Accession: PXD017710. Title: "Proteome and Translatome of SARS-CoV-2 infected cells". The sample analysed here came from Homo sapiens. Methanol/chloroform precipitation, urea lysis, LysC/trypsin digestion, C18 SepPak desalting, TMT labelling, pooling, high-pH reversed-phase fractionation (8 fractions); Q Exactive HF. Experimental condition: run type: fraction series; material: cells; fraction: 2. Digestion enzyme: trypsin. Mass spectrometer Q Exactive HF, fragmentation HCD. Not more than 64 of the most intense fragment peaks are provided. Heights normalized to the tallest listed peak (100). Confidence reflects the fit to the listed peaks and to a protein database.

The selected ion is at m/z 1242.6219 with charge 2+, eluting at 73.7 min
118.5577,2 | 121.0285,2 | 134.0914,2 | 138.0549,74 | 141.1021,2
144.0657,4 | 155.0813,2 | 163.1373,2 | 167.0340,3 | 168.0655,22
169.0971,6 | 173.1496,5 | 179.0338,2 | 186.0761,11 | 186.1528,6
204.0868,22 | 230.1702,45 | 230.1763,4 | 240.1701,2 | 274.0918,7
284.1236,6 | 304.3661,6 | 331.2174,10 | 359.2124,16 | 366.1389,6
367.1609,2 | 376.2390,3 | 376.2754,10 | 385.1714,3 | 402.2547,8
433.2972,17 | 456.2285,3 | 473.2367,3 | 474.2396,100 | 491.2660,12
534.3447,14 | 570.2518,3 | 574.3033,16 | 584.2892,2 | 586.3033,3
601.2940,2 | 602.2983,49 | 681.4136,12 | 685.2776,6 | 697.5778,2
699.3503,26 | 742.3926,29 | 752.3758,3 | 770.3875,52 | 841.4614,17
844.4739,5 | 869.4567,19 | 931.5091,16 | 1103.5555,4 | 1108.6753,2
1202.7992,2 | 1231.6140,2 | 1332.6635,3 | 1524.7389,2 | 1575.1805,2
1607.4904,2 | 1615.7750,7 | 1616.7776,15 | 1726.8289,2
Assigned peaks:
- 376.2754: y1
- 433.2972: y2
- 534.3447: y3
- 681.4136: y4
- 844.4739: y5
- 931.5091: y6
- 1103.5555: y8
- 1231.6140: y9
- 1332.6635: y10
- 1615.7750: y13
- 359.2124: b1
- 474.2396: b2
- 602.2983: b3
- 699.3503: b4
- 770.3875: b5
- 869.4567: b6
- 456.2285: b2-H2O
- 584.2892: b3-H2O
- 752.3758: b5-H2O
- 331.2174: a1
- 574.3033: a3
- 742.3926: a5
- 841.4614: a6
- 141.1021: int(PA-CO)
- 155.0813: int(PG)
- 169.0971: int(PA)
- 284.1236: int(PGE)
- 385.1714: int(PGET)
- 570.2518: int(PGETQG)
- 230.1702: whole tag
Matches:
1) [TMT6plex]-EDQPAVPGETQGDSYFTGK[TMT6plex]	0.99
Modifications: a TMT 6/10/11-plex tag on the N-terminus and a TMT 6/10/11-plex tag on K19
Monoisotopic mass: 2483.2222 Da
Precursor error: +2.8 ppm
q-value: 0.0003
Precursor neutral mass: 2483.229 Da